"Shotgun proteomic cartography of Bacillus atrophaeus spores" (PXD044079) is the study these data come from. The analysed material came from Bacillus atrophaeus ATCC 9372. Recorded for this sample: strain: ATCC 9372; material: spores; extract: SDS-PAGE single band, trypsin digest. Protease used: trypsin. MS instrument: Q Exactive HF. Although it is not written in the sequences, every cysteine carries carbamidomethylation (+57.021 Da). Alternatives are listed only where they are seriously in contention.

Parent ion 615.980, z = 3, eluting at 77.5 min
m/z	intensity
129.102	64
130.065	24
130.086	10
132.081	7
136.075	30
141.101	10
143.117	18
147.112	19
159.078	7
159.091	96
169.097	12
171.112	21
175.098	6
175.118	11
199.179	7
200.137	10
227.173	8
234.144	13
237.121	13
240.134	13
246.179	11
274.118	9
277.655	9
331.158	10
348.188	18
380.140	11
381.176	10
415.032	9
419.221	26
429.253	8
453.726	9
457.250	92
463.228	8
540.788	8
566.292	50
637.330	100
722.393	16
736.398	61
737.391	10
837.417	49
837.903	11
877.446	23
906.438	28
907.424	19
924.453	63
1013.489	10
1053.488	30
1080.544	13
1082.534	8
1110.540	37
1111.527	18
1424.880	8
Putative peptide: RSVNPPADSWVAFANSK, probability 99%
Mods: none
Elemental formula: C82H124N24O25
Calculated mass: 1844.9169 Da
Bonds covered: 12 of 16
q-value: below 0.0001
Protein match: UPF0637 protein BATR1942_05100 (BATR1942_05100, A0ABN3Z907)
Residues: 63-79
Species: Bacillus atrophaeus
Neutral mass: 1844.918 Da
Order not fixed by the main ion series: R1-N4, P6-A7
Identified fragments: y1 = 147.112 | y2 = 234.144 | y3 = 348.188 | y4 = 419.221 | y5 = 566.292 | y6 = 637.330 | y7 = 736.398 | b4 = 457.250 | b5^2+ = 277.655 | b7 = 722.393 | b8 = 837.417 | b9 = 924.453 | b10 = 1110.540 | y1-18 = 129.102 | y1-17 = 130.086 | y3-17 = 331.158 | b9-18 = 906.438 | b9-17 = 907.424 | b9-18^2+ = 453.726 | a4 = 429.253 | a10 = 1082.534 | int PA-28 = 141.101 | int VA-28 = 143.117 | int PA = 169.097 | int VA = 171.112 | int SW = 274.118 | int PPAD = 381.176 | immonium W = 159.091